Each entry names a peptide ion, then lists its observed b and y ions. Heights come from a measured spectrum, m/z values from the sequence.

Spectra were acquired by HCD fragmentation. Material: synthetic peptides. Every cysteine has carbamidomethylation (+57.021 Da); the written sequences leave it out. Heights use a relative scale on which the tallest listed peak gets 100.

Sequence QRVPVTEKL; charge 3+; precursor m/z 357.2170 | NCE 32
132.102 10 y1
192.621 5 b3^2+
241.148 3 b4^2+
260.197 47 y2
285.167 44 b2
384.235 100 b3
389.239 4 y3
471.293 3 y8^2+
490.287 15 y4
580.357 4 b5
589.356 2 y5

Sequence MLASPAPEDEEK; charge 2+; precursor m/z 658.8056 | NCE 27
147.113 9 y1
245.132 56 b2
403.201 21 b4
405.198 3 y3
457.709 27 y8^2+
501.225 12 y9^2+
520.225 3 y4
571.291 2 b6
746.320 34 y6
817.357 9 y7
914.410 100 y8
1001.442 39 y9
1072.479 59 y10
1185.563 5 y11

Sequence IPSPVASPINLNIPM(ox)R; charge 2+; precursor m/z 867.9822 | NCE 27
175.119 4 y1
211.144 33 b2
298.176 31 b3
395.229 5 b4
419.207 72 y3
494.297 20 b5
532.291 8 y4
542.303 7 y9^2+
565.334 32 b6
585.819 4 y10^2+
621.337 3 y11^2+
646.334 11 y5
652.366 23 b7
719.398 100 y13^2+
749.419 2 b8
759.418 7 y6
762.914 21 y14^2+
811.440 73 y15^2+
862.503 4 b9
873.461 14 y7
976.546 3 b10
986.545 3 y8
1083.598 92 y9
1089.630 4 b11
1170.630 58 y10
1203.673 6 b12
1241.667 42 y11
1316.757 13 b13
1340.735 7 y12
1437.788 23 y13
1524.820 27 y14
1621.873 2 y15

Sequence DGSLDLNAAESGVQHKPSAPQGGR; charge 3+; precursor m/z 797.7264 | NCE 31
173.056 11 b2
175.119 12 y1
260.088 39 b3
373.172 11 b4
449.249 10 y9^2+
488.199 38 b5
514.273 14 y5
601.283 6 b6
703.368 31 y14^2+
767.890 24 y15^2+
769.395 100 y8
786.363 12 b8
803.408 64 y16^2+
838.927 61 y17^2+
895.948 96 y18^2+
897.490 24 y9
952.490 35 y19^2+
1010.004 70 y20^2+
1034.549 19 y10
1066.546 11 y21^2+
1080.519 14 b22^2+

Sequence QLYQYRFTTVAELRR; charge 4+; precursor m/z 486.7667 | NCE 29
166.114 2 y2^2+
175.119 11 y1
222.656 19 y3^2+
242.150 4 b2
287.177 1 y4^2+
322.696 2 y5^2+
331.220 1 y2
372.230 2 y6^2+
405.213 2 b3
416.911 10 y10^3+
422.754 7 y7^2+
444.304 1 y3
471.265 64 y11^3+
513.951 68 y12^3+
546.812 8 y9^2+
568.306 100 y13^3+
573.347 1 y4
590.649 2 b14^3+
606.000 13 y14^3+
644.384 3 y5

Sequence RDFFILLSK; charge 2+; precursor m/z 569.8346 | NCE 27
147.113 34 y1
234.145 94 y2
272.135 6 b2
340.182 5 b5^2+
347.229 32 y3
396.724 18 b6^2+
419.204 1 b3
453.266 7 b7^2+
460.313 15 y4
496.782 7 b8^2+
566.272 12 b4
573.397 2 y5
679.356 55 b5
720.465 2 y6
792.440 100 b6
867.534 5 y7
905.524 95 b7
982.561 3 y8
992.556 35 b8